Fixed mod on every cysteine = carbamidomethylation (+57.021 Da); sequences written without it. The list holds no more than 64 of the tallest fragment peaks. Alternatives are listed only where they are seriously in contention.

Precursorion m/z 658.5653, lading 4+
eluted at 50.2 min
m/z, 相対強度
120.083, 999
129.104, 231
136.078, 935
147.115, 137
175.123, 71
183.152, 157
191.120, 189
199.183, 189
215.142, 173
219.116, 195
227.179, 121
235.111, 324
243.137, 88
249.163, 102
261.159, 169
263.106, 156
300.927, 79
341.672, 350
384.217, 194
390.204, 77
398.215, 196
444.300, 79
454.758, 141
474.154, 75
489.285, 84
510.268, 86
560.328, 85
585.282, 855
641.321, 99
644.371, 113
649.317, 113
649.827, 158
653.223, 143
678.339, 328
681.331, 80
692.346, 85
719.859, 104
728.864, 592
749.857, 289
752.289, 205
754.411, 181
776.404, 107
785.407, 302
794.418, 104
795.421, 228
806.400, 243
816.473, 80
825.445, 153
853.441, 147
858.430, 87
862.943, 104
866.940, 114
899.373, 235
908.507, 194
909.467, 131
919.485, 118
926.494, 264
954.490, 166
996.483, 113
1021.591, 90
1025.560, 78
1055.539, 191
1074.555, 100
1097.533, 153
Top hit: M(ox)QDFDVFYLTGTDEHGQKIENK, very strong, 99%
Mods: oxidation on M1 | Precursor error: +13.7 ppm | Intensity explained: 38% | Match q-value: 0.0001 | Taxon: Carnobacterium maltaromaticum | Precursor neutral mass: 2630.232 Da | Residues the ladder does not order: M1-F7, T12-H15, G16-I19
Peak labels:
120.083,imm(F)
136.078,imm(Y)
728.864,y13++
678.339,y12++
785.407,y14++
899.373,b7
129.104,y1-H2O
261.159,y2
649.827,y11++
147.115,y1
866.940,y15++
776.404,y14-H2O++
719.859,y13-H2O++
641.321,y11-NH3++
858.430,y15-NH3++
816.473,y7
390.204,y3

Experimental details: Sample conditions: material: bacterial cells; medium: meat simulation medium; time: exponential growth phase. Proteolysis was carried out with trypsin. Data were collected with HCD fragmentation on Q Exactive HF-X.